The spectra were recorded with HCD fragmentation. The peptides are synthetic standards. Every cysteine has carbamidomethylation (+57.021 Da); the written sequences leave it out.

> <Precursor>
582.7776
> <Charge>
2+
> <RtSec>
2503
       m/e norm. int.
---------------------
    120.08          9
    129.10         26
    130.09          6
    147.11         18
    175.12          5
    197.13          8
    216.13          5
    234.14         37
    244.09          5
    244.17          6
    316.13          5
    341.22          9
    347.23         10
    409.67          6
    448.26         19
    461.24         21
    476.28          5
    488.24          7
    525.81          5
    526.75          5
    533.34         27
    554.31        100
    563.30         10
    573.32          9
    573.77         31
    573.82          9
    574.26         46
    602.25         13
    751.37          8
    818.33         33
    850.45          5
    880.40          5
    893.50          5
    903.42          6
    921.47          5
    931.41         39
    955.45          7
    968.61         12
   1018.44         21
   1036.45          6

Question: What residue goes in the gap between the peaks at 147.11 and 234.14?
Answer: gap=87.03; residue=serine (S); residue mass=87.03

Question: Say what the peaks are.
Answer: 129.10 -> y1-18 | 130.09 -> y1-17 | 147.11 -> y1 | 216.13 -> y2-18 | 234.14 -> y2 | 244.09 -> b2 | 347.23 -> y3 | 409.67 -> b7(2+) | 461.24 -> y8(2+) | 563.30 -> y5 | 573.77 -> precursor-18(2+) | 574.26 -> precursor-17(2+) | 602.25 -> b5 | 818.33 -> b7 | 903.42 -> a8 | 921.47 -> y8 | 931.41 -> b8 | 1018.44 -> b9

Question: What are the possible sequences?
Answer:
- NESRDSEISK (99%)

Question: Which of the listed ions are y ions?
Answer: y1, y2, y3, y5 and y8.

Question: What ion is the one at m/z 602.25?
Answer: The ion at m/z 602.25 is b5, corresponding to the first 5 residues (NESRD), charge 1+.

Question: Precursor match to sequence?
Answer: Taking 582.7782 as the calculated m/z, the error equals -1.0 ppm.

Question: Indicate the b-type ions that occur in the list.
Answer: b2, b5, b7, b8 and b9.